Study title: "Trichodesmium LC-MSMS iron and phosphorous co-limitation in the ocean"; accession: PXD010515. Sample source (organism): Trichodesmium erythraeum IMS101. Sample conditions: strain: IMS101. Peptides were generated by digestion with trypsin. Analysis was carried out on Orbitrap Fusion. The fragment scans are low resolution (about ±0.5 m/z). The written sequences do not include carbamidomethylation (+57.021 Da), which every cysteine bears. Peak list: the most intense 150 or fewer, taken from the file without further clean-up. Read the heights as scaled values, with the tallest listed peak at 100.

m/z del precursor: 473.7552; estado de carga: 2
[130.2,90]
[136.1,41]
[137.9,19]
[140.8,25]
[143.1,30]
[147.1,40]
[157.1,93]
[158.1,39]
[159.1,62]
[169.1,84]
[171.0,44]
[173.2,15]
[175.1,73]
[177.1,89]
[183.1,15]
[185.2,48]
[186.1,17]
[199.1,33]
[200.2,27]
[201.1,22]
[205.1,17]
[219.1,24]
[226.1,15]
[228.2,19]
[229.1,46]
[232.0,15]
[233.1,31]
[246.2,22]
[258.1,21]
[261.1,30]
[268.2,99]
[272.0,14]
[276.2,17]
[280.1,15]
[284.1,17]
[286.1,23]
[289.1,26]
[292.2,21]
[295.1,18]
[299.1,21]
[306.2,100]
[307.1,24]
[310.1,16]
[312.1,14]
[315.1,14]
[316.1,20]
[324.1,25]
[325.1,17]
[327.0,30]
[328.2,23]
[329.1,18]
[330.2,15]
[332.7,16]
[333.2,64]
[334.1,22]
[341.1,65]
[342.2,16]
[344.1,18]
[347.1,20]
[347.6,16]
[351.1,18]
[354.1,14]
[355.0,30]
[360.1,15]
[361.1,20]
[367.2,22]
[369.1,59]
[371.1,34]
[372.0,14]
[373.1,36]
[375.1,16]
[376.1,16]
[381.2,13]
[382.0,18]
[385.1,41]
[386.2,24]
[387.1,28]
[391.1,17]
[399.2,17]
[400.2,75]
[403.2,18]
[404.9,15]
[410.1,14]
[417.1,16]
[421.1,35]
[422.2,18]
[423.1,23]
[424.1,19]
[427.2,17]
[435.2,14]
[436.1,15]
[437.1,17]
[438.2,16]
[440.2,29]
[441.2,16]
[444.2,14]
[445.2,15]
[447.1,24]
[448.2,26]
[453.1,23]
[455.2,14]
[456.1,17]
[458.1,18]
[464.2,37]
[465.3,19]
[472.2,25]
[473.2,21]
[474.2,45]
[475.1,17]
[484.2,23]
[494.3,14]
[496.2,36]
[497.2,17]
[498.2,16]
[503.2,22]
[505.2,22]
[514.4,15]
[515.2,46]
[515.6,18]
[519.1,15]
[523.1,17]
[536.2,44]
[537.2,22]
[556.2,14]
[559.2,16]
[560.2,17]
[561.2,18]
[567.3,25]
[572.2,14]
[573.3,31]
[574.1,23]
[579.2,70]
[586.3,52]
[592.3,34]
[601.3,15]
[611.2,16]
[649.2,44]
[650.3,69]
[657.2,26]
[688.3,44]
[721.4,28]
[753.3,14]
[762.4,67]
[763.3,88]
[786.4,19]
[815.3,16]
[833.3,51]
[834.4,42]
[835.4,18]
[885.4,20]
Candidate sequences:
- IALLDDMR, probability 99%
Molecular formula: C40H71N11O13S | Calculated monoisotopic mass: 945.4954 Da | Precursor error: +0.5 ppm | Backbone bonds with an ion: 7 of 7 | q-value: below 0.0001 | Species: Trichodesmium erythraeum | Neutral mass: 945.496 Da
Peak annotations:
| m/z | ion |
|---|---|
| 157.1 | a2 or y1-18 |
| 175.1 | y1 |
| 185.2 | b2 |
| 306.2 | y2 |
| 403.2 | y3-18 |
| 421.1 | y3 |
| 536.2 | y4 |
| 649.2 | y5 |
| 762.4 | y6 |
| 833.3 | y7 |